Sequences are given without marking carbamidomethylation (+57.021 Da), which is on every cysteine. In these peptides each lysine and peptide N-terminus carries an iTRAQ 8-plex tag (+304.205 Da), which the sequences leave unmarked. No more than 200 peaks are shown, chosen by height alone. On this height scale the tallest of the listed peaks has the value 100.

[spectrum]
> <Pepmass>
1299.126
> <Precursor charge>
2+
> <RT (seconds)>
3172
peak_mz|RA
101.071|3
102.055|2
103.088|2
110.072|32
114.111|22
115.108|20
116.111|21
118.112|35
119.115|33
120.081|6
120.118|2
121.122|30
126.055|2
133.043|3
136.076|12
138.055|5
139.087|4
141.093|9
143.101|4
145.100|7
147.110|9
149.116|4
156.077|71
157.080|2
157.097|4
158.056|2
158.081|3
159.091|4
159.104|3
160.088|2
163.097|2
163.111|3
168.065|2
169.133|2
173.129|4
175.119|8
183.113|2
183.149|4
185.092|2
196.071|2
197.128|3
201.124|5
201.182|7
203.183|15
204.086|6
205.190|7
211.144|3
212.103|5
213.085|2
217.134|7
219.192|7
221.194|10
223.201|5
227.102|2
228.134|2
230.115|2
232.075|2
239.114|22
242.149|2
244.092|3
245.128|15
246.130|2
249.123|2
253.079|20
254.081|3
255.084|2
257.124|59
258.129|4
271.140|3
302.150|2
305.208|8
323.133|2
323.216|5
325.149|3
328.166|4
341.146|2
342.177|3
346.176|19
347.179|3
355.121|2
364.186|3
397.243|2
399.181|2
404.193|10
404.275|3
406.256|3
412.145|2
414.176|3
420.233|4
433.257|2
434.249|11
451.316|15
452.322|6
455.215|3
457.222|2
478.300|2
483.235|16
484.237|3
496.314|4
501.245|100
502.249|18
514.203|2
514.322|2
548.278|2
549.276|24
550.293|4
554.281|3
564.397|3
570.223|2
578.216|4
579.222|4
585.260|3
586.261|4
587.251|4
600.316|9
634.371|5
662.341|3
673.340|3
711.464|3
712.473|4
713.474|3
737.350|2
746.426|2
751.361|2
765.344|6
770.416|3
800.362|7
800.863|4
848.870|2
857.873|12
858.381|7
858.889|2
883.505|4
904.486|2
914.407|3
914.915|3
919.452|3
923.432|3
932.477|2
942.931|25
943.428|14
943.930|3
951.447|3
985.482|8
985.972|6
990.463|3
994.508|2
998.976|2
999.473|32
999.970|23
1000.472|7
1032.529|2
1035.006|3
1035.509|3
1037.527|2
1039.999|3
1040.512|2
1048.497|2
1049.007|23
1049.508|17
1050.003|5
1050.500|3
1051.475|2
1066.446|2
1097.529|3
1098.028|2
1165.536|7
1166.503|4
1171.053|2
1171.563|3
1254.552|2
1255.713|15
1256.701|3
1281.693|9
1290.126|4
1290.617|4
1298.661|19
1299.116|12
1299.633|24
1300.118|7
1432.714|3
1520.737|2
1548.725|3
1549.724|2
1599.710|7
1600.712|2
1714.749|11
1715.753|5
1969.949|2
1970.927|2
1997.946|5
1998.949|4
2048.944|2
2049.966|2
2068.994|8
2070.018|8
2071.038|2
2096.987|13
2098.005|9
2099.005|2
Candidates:
1. EDSEWVDRYDDIGLVPFTH (0.99)
Mods: only the fixed ones; Explained intensity: 64%; Cleavages seen: 14 of 18; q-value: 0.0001; Observed mass: 2596.237 Da
Assigned peaks: 501.245 = y4, 156.077 = y1, 257.124 = y2, 118.112 = reporter ion, 119.115 = reporter ion, 999.473 = b14 2+, 110.072 = imm H, 121.122 = reporter ion, 942.931 = b13 2+, 549.276 = b2, 999.970 = b14 2+ M+1, 1049.007 = b15 2+, 239.114 = y2-H2O, 114.111 = reporter ion, 116.111 = reporter ion, 115.108 = reporter ion, 346.176 = int PFT, 502.249 = y4 M+1, 1049.508 = b15 2+ M+1, 483.235 = y4-H2O, 245.128 = int PF, 943.428 = b13 2+ M+1, 2096.987 = b15, 857.873 = b11 2+, 136.076 = imm Y, 434.249 = b1, 1714.749 = b11, 404.193 = y3, 2098.005 = b15 M+1, 600.316 = y5, 217.134 = int PF-CO, 1165.536 = b7, 800.362 = b10 2+, 858.381 = b11 2+ M+1, 1000.472 = b14 2+ M+2, 1599.710 = b10, 765.344 = b4, 1050.003 = b15 2+ M+2, 1715.753 = b11 M+1, 1997.946 = b14, 1290.126 = precursor-H2O 2+, 258.129 = y2 M+1, 1290.617 = precursor-H2O 2+ M+1, 1998.949 = b14 M+1, 159.091 = imm W, 328.166 = int PFT-H2O, 883.505 = y8, 800.863 = b10 2+ M+1, 1432.714 = y12, 1050.500 = b15 2+ M+3, 951.447 = b5, 990.463 = b14-H2O 2+, 197.128 = int VP, 914.915 = b12 2+ M+1, 1097.529 = b16 2+, 406.256 = a1, 914.407 = b12 2+, 943.930 = b13 2+ M+2, 347.179 = int PFT M+1, 1171.563 = b17 2+ M+1, 770.416 = y7, 484.237 = y4-H2O M+1, 1039.999 = b15-H2O 2+, 169.133 = int VP-CO, 2048.944 = y17, 157.080 = y1 M+1, 2099.005 = b15 M+2, 1600.712 = b10 M+1, 120.118 = reporter ion, 858.889 = b11 2+ M+2, 249.123 = int FT, 548.278 = y10-H2O 2+, 1171.053 = b17 2+, 1969.949 = a14, 246.130 = int PF M+1, 848.870 = b11-H2O 2+, 102.055 = imm E, 1098.028 = b16 2+ M+1

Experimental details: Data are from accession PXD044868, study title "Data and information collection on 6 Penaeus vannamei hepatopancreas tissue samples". The specimen is from Penaeus vannamei. Recorded for this sample: material: hepatopancreas; treatment: white spot syndrome virus infection; time: 12 h post infection. Enzyme used for proteolysis: trypsin. Tandem mass spectra were obtained on Q Exactive HF.